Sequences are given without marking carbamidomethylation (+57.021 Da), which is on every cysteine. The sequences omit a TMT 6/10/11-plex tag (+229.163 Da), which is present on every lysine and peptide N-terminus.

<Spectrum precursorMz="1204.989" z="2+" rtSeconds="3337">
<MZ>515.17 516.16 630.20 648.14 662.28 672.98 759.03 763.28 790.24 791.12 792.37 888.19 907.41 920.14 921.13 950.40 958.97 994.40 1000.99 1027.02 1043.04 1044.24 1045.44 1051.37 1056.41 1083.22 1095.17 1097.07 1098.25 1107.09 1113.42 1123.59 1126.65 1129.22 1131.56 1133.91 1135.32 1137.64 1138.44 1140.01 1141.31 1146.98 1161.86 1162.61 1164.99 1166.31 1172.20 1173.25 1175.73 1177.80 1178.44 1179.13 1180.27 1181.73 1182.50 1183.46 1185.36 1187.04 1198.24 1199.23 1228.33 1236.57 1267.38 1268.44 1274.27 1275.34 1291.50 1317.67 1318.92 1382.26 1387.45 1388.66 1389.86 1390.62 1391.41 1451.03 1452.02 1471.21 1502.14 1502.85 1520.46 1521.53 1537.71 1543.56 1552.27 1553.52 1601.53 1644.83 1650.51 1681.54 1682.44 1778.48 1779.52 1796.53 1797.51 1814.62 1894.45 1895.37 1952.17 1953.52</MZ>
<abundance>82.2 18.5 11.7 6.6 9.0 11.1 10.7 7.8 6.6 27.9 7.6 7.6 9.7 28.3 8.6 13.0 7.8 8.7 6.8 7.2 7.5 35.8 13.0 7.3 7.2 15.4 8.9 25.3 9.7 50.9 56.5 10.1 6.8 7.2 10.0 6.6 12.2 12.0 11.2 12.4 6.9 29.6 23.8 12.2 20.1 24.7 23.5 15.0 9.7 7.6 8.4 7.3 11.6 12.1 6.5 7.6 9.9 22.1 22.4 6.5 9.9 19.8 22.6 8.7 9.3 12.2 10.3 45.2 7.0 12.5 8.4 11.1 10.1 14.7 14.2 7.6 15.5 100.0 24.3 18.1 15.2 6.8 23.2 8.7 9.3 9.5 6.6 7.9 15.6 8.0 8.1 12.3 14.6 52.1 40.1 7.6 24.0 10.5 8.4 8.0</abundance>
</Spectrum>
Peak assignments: 515.17: y4, 516.16: y4 M+1, 630.20: y5, 759.03: y6, 763.28: a5, 791.12: b5, 888.19: y7, 920.14: b6, 921.13: b6 M+1, 1044.24: y9, 1045.44: y9 M+1, 1083.22: b7, 1113.42: y10-H3PO4, 1180.27: b8-H2O, 1198.24: b8, 1199.23: b8 M+1, 1228.33: y11-H3PO4, 1267.38: b9-H3PO4, 1268.44: b9-H3PO4 M+1, 1520.46: y13-H3PO4, 1521.53: y13-H3PO4 M+1, 1650.51: b12, 1681.54: b13-H3PO4, 1682.44: b13-H3PO4 M+1, 1778.48: y15-H3PO4, 1779.52: b13, 1796.53: b14-H3PO4, 1797.51: b14-H3PO4 M+1, 1894.45: b14, 1895.37: b14 M+1
Shortlist:
1. ESSEEEYDS[Phospho]GVEEDGWPR - high
Mods: phosphorylation on S9
Intensity explained: 39%
Organism: Mus musculus
Observed mass: 2407.963 Da

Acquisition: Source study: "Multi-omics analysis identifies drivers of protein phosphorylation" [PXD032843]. The sample under study is from Mus musculus. The protein sample was treated with trypsin for digestion. The technique used to fragment the peptides was CID. The fragment scans are low resolution (about ±0.5 m/z).